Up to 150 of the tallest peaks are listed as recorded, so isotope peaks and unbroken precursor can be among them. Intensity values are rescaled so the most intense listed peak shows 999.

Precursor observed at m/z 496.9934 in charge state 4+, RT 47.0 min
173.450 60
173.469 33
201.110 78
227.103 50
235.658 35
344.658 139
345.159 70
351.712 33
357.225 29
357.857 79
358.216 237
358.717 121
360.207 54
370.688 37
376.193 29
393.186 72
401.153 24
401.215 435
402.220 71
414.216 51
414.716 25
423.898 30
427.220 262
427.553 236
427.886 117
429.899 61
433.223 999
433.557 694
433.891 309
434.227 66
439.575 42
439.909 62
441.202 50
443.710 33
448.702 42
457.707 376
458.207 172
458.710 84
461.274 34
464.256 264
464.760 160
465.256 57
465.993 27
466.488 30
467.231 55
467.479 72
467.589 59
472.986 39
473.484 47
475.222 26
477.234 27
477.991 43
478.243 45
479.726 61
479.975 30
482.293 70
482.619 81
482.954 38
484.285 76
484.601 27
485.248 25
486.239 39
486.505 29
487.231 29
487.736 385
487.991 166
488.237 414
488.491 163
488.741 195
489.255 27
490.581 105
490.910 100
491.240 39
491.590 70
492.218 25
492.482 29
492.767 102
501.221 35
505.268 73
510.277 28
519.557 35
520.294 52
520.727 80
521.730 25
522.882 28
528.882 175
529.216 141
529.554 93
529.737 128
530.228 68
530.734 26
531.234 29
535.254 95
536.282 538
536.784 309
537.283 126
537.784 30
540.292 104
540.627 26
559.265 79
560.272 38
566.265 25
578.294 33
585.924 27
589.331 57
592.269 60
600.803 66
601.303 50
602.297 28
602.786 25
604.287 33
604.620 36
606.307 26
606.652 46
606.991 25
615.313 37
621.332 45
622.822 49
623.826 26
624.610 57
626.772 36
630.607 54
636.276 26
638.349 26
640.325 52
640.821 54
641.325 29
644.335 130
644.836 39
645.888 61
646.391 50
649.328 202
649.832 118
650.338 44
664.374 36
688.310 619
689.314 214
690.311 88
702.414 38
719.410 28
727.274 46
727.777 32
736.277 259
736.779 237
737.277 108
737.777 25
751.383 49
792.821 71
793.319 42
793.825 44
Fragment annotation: 358.216 is y6^2 | 464.256 is y8^2 | 492.767 is y9^2 | 536.282 is y10^2 | 357.857 is y10^3 | 600.803 is y11^2 | 649.328 is y12^2 | 433.223 is y12^3 | 559.265 is b5 | 688.310 is b6 | 344.658 is b6^2 | 393.186 is b7^2 | 457.707 is b8^2 | 501.221 is b9^2 | 529.737 is b10^2 | 604.287 is b17^3 | 640.325 is y12-H2O^2 | 640.821 is y12-NH3^2 | 448.702 is b8-H2O^2 | 492.218 is b9-H2O^2 | 520.727 is b10-H2O^2 | 626.772 is b12-H2O^2 | 357.225 is a3 | 227.103 is internal-EP | 401.153 is internal-ACEP | 345.159 is b6^2+i | 358.717 is y6^2+i | 433.557 is y12^3+i | 433.891 is y12^3+2i | 434.227 is y12^3+3i | 458.207 is b8^2+i | 458.710 is b8^2+2i | 464.760 is y8^2+i | 536.784 is y10^2+i | 537.283 is y10^2+2i | 537.784 is y10^2+3i | 560.272 is b5+i | 601.303 is y11^2+i | 604.620 is b17^3+i | 641.325 is y12-NH3^2+i | 649.832 is y12^2+i | 650.338 is y12^2+2i | 689.314 is b6+i | 690.311 is b6+2i
Top candidate: LRDACEPESGPDPSTVRR [90%]
Mods: none; Cleavages seen: 8 of 17; Protein match: Protein bassoon (Bsn, O88737); Location: 2570-2587; Measured neutral mass: 1983.944 Da; Residues the ladder does not order: L1-C5, P11-D12, P13-R17

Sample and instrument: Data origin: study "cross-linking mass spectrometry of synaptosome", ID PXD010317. Sample from Mus musculus. Recorded for this sample: run type: fraction series; strain: C57BL/6; material: cerebellum; extract: synaptosome fraction; treatment: DSSO cross-linking; fraction: SCX fraction 19. Enzyme: trypsin. Acquired on LTQ Orbitrap Elite with CID.